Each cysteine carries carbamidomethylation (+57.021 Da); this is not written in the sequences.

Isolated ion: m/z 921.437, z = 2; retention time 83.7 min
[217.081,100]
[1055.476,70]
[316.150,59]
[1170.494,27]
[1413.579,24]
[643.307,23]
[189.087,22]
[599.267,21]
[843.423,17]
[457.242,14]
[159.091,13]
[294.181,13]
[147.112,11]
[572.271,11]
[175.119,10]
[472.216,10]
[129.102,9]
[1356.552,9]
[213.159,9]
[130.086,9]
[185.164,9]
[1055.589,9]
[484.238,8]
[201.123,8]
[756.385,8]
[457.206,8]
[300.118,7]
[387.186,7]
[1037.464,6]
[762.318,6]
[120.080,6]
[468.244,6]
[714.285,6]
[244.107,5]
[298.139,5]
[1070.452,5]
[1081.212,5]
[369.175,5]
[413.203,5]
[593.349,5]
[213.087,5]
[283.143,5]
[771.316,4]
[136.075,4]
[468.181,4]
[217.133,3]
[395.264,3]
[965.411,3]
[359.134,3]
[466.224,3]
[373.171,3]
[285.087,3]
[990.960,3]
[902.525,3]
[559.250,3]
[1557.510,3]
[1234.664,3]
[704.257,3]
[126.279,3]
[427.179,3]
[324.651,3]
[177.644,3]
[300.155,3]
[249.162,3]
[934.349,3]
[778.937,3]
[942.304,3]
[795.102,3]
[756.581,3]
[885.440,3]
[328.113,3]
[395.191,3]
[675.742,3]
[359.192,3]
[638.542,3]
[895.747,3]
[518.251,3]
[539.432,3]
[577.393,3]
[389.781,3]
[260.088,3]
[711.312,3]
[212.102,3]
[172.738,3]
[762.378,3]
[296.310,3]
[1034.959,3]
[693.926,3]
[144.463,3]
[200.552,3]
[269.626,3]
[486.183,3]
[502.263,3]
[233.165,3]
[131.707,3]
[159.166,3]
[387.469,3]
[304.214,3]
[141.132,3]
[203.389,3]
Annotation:
217.081: b2
316.150: b3
643.307: y5
189.087: a2
599.267: PDSLAD internal
843.423: y7
457.242: y3
159.091: W immonium
294.181: y2
147.112: y1
572.271: y4
472.216: LGWD internal
129.102: y1-H2O
213.159: VL internal
130.086: y1-NH3
185.164: VL-CO internal
484.238: PDSLA internal
201.123: SL internal
756.385: y6
300.118: PDS internal
387.186: DSLA internal
120.080: F immonium
468.244: b5-H2O
244.107: GW internal
298.139: b3-H2O
413.203: PDSL internal
213.087: DP internal
136.075: Y immonium
359.134: GWD internal
300.155: LAD internal
328.113: DPD internal
Putative peptide: SEVLGWDPDSLADYFK, 99%
Mods: none | Theoretical neutral mass: 1840.8519 Da | Source protein: Lymphocyte cytosolic protein 2 (LCP2, Q13094) | Species: Homo sapiens | Precursor neutral mass: 1840.859 Da | Order not fixed by the main ion series: S1-E2, L4-D9

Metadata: The analysed material came from Homo sapiens. Sample conditions: clinical group: histologically normal; time: adult; material: CD8+ T cells; extract: basic reversed-phase peptide fractionation; method: basic reversed-phase fractionation, LTQ Orbitrap Elite; fraction: 22. The protease here was trypsin. Fragmentation = HCD.